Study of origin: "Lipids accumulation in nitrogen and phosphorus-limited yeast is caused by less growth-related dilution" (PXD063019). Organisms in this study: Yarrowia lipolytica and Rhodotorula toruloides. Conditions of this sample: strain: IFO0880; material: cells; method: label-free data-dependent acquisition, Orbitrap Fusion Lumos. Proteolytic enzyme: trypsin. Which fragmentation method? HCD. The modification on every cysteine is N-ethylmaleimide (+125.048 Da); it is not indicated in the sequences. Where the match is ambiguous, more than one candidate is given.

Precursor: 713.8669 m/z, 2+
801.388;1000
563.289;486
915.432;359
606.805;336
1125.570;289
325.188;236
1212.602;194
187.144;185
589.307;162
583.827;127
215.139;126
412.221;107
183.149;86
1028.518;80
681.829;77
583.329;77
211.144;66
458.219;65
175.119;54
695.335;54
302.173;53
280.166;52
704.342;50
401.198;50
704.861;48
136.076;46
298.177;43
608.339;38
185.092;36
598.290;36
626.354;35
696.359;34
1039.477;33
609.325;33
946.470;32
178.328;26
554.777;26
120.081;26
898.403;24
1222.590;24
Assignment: TLSPLNPDGTANAR [0.99]
Modifications: none
Molecular formula: C59H99N19O22
Calculated monoisotopic mass: 1425.7212 Da
Precursor mass error: -1.4 ppm
Intensity explained: 89%
Bond coverage: 8 of 13
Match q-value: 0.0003
Peak annotations: [(175.12, "y1"), (183.15, "int PL-CO"), (185.09, "int SP"), (187.14, "a2"), (211.14, "int PL"), (215.14, "b2"), (280.17, "int LSP-H2O"), (298.18, "int LSP"), (302.17, "b3"), (325.19, "int PLN"), (401.20, "y8^2"), (412.22, "int SPLN"), (458.22, "y9^2"), (554.78, "y11-NH3^2"), (563.29, "y11^2"), (589.31, "y6"), (598.29, "y12-NH3^2"), (606.81, "y12^2"), (608.34, "b6-H2O"), (609.33, "b6-NH3"), (626.35, "b6"), (704.34, "y7"), (704.86, "p-H2O^2"), (801.39, "y8"), (898.40, "y9-NH3"), (915.43, "y9"), (1028.52, "y10"), (1125.57, "y11"), (1212.60, "y12")]